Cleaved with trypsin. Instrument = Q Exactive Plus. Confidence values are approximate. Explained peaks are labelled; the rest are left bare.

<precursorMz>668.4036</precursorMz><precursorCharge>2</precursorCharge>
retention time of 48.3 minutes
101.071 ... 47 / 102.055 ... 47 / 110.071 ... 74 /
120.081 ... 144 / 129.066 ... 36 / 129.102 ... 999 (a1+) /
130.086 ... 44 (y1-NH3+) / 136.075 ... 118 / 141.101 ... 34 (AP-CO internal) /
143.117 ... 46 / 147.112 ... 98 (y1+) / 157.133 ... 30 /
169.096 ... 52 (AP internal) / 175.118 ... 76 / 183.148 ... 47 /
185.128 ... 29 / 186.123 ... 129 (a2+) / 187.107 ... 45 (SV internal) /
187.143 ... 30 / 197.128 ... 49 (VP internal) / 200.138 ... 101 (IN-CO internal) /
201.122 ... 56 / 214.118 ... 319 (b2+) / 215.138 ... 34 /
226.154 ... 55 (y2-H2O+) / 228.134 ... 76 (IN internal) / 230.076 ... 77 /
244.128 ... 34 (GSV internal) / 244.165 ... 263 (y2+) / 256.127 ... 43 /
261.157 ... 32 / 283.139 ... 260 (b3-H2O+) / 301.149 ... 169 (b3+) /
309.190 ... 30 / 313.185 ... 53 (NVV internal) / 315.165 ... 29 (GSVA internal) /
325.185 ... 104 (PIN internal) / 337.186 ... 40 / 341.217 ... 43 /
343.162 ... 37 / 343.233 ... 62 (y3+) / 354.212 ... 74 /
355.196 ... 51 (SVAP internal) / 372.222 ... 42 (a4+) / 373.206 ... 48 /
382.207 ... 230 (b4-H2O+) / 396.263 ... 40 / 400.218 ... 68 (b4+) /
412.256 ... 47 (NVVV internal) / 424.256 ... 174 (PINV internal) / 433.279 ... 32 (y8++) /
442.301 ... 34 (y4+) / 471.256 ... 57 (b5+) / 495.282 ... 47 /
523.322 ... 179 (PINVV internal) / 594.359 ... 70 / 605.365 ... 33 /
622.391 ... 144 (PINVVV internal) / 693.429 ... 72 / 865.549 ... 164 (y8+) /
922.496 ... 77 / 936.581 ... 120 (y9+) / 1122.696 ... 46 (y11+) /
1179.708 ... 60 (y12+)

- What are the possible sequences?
  [Carbamidomethyl]-VGSVAPINVVVPK (90%)

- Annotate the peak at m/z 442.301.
  The peak at m/z 442.301 belongs to y4+, i.e. the last 4 residues (VVPK), charge 1+.

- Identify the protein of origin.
  Large ribosomal subunit protein uL10-like insertion domain-containing protein (PTTT1_LOCUS16988, A0A8J9X1H6), residues 113 to 125.

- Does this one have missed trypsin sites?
  Missed sites: 0.

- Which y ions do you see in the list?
  y1, y2, y3, y4, y8, y9, y11 and y12.